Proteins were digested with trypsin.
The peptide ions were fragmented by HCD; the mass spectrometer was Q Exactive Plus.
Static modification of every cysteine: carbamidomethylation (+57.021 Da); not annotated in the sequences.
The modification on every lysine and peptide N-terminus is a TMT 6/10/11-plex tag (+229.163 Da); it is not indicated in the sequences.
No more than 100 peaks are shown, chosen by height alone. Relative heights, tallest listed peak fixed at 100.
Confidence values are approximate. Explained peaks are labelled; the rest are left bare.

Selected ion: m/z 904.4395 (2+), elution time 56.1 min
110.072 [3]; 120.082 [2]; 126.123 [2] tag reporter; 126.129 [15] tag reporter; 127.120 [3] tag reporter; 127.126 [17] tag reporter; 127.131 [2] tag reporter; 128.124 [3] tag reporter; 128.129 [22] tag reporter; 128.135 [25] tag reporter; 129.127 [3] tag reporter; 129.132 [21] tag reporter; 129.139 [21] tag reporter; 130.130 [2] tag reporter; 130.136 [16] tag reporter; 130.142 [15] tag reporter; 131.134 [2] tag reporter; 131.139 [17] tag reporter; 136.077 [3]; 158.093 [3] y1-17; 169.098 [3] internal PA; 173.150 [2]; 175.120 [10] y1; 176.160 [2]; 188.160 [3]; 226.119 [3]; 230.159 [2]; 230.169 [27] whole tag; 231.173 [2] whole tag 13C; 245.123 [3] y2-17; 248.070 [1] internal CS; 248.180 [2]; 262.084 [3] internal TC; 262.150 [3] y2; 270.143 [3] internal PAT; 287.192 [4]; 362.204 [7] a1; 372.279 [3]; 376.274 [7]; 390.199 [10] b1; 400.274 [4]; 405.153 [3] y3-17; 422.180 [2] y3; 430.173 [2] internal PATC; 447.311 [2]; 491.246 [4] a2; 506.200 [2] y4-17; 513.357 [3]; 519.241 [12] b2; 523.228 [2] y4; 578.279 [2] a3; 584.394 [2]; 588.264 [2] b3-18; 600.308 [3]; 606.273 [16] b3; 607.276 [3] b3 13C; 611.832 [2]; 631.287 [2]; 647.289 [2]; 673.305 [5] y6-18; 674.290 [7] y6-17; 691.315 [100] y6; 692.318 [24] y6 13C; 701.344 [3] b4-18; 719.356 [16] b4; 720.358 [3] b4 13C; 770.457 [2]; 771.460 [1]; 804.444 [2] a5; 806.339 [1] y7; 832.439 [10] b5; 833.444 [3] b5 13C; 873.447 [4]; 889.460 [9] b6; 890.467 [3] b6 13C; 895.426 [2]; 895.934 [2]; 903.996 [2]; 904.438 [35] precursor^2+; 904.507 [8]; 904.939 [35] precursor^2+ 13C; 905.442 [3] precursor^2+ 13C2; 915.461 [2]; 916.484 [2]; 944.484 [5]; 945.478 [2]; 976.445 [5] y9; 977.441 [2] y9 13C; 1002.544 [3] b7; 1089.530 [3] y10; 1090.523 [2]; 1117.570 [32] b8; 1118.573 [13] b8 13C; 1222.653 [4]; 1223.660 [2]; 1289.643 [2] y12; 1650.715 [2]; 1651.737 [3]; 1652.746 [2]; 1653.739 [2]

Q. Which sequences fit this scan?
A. CESLLGLDPATCSR
Probability: 99%

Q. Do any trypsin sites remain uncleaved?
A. There are none.

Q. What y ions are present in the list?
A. y1, y2, y3, y4, y6, y7, y9, y10 and y12.

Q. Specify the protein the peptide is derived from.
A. Protein FAM91A1 (Fam91a1, Q3UVG3), residues 479 to 492.